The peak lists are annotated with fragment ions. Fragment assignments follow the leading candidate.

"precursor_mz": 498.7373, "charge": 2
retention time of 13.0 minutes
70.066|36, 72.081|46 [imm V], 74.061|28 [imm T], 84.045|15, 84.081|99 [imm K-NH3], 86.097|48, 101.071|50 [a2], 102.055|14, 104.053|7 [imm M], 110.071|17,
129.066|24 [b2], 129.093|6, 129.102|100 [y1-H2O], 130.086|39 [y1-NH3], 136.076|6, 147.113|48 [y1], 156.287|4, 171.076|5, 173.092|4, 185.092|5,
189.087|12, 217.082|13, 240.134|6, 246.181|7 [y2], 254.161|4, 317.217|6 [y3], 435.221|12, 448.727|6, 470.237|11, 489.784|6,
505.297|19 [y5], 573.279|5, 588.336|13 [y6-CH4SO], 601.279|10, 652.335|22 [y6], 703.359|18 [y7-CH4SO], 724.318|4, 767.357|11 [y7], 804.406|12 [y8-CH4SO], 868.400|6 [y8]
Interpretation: GATDM(ox)STAVK (firm)
Error: +0.7 ppm
Bonds covered: 7 of 9
Protein's organism: Mytilus edulis
Order not fixed by the main ion series: G1-A2, S6-T7

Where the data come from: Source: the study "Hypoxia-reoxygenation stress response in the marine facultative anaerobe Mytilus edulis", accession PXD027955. The origin of the sample is Mytilus edulis. Experimental condition: material: digestive gland mitochondria; extract: phosphoprotein enrichment; treatment: hypoxia-reoxygenation (10 min anoxia, 15 min reoxygenation). Digestion was done with trypsin. Spectra from Q Exactive.